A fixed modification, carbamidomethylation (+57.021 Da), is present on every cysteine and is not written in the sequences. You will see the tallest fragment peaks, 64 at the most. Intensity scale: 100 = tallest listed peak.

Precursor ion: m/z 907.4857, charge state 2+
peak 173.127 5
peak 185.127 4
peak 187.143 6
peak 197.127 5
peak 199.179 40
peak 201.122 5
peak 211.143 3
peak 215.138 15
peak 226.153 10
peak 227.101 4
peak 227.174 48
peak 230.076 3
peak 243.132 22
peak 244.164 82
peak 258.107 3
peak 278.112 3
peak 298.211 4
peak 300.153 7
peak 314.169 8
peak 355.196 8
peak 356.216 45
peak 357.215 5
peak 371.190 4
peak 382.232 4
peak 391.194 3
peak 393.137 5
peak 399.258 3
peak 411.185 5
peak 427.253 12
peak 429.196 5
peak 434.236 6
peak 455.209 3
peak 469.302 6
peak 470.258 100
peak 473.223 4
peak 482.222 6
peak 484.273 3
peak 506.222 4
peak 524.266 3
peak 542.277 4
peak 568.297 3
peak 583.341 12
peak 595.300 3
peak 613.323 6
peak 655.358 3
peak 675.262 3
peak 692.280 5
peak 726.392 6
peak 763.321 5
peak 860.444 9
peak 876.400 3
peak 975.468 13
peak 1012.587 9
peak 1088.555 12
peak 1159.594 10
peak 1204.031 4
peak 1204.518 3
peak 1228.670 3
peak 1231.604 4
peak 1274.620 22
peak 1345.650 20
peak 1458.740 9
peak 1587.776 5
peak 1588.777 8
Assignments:
185.127 → internal LA
199.179 → a2+
211.143 → internal IP
215.138 → internal LE-CO
226.153 → y2-H2O+
227.101 → internal PE
227.174 → b2+
230.076 → internal DN
243.132 → internal LE
244.164 → y2+
258.107 → internal ADA
278.112 → internal NY
300.153 → internal LAD
314.169 → internal ELA
355.196 → y3-H2O+
356.216 → b3+
371.190 → internal LADA
391.194 → internal NYI
393.137 → internal DNY
427.253 → internal LELA
429.196 → internal ELAD
469.302 → b4+
470.258 → y4+
506.222 → internal LDNY
583.341 → y5+
655.358 → b6+
726.392 → b7+
860.444 → y7+
975.468 → y8+
1088.555 → y9+
1159.594 → y10+
1231.604 → b11+
1274.620 → y11+
1345.650 → y12+
1458.740 → y13+
1587.776 → y14+
1588.777 → y14+ isotope
Putative peptide: ILELADALDNYIPEPK (confidence 99%)
Molecular formula: C83H132N18O27
Calculated monoisotopic mass: 1812.9509 Da
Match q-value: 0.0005
Precursor neutral mass: 1812.957 Da
Stretches of unproven order: N10-Y11, P13-E14, P15-K16

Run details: Enzyme: trypsin. Fragment spectra were generated by HCD and measured on Q Exactive.